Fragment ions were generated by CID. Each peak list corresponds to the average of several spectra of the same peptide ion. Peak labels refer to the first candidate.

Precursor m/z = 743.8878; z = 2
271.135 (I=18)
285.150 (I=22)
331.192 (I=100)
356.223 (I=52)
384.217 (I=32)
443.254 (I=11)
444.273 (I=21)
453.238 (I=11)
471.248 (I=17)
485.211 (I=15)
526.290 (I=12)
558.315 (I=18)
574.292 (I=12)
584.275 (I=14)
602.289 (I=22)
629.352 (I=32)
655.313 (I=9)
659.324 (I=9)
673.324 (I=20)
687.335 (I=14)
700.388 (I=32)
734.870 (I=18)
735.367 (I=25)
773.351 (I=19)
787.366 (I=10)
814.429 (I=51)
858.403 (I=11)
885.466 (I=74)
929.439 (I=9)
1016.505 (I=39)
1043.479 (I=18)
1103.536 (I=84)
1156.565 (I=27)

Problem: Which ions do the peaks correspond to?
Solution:
m/z 331.192: y3+
m/z 444.273: y4+
m/z 558.315: y5+
m/z 629.352: y6+
m/z 700.388: y7+
m/z 814.429: y8+
m/z 885.466: y9+
m/z 1016.505: y10+
m/z 1103.536: y11+
m/z 687.335: y15++
m/z 285.150: b4+
m/z 384.217: b5+
m/z 471.248: b6+
m/z 602.289: b7+
m/z 673.324: b8+
m/z 787.366: b9+
m/z 858.403: b10+
m/z 929.439: b11+
m/z 1043.479: b12+
m/z 1156.565: b13+
m/z 453.238: b6-H2O+
m/z 584.275: b7-H2O+
m/z 655.313: b8-H2O+
m/z 356.223: a5+
m/z 443.254: a6+
m/z 574.292: a7+
m/z 734.870: p-H2O++
m/z 735.367: p-NH3++
m/z 271.135: int. GGGV

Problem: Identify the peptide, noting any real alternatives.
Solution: LGGGVSMANAANIPSK, probability 99%

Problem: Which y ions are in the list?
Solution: y3, y4, y5, y6, y7, y8, y9, y10, y11 and y15.

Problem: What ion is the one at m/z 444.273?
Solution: For m/z 444.273, the assignment is y4+: the last 4 residues (IPSK), charge 1+.